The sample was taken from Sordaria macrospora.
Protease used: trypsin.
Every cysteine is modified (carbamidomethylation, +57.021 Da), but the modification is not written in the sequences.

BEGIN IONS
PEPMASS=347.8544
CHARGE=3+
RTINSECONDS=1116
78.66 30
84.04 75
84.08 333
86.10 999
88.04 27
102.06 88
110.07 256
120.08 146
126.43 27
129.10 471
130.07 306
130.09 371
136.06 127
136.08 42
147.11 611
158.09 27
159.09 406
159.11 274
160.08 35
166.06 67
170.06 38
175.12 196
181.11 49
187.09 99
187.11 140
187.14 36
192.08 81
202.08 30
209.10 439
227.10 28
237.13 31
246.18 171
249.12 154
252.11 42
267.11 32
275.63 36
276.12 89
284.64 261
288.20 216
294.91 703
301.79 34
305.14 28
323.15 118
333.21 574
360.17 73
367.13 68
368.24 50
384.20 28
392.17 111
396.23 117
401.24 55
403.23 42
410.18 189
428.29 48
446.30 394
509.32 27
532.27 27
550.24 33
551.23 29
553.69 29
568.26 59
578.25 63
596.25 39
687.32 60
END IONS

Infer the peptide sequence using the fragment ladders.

Precursor m/z 347.8544, charge 3+, neutral mass 1040.541 Da.

y-ion series, C-terminus onward, starting at 19.018 (water plus a proton):
y1 147.11: +128.09 = K
y2 246.18: +99.07 = V
y3 333.21: +87.03 = S
y4 446.30: +113.09 = L/I
The whole peptide (MH+) lies 595.25 above the last y ion, matching a gap that this step does not resolve

b ions: N-terminus first, starting mass one proton (1.007):
b2 209.10: +208.09 = possibly A + H
b3 323.15: +114.05 = N
b4 410.18: +87.03 = S
b5 596.25: +186.07 = W

Sequence with mass gaps: <208.09>NSWLSVK. L is written for L/I.

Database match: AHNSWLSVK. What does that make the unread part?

208.09: AH, 208.096 by calculation
Total: 1040.540 Da calculated, 1040.541 Da from the precursor.

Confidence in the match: 0.99
Ions assigned: 147.11 is y1+, 246.18 is y2+, 333.21 is y3+, 446.30 is y4+, 209.10 is b2+, 323.15 is b3+, 410.18 is b4+, 596.25 is b5+, 129.10 is y1-H2O+, 130.09 is y1-NH3+, 428.29 is y4-H2O+, 305.14 is b3-H2O+, 392.17 is b4-H2O+, 578.25 is b5-H2O+, 181.11 is a2+, 568.26 is a5+, 159.11 is internal SV-CO, 187.11 is internal SV, 202.08 is internal NS, 252.11 is internal HN, 84.08 is imm(K-NH3), 86.10 is imm(L/I), 110.07 is imm(H), 159.09 is imm(W)